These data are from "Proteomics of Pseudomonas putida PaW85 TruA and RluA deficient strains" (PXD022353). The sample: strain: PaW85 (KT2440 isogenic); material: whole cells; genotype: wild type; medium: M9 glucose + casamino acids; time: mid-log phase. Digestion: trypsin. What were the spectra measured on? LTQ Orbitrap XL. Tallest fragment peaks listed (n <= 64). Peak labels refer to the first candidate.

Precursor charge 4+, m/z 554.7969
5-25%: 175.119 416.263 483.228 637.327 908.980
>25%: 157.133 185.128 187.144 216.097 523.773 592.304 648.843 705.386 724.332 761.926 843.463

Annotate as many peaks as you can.
mz,ion
175.119,y1 +R
416.263,y4 +LAG
523.773,y9^2
592.304,y10^2 +H
648.843,y11^2 +L
705.386,y12^2 +L
761.926,y13^2 +L
908.980,y15^2 +MY
185.128,b2 +AL
157.133,a2
216.097,internal TN

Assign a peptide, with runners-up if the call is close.
ALTNMYLLLHLMDRDLAGR (99%)

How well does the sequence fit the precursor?
Calc. m/z 554.7974, error -0.9 ppm.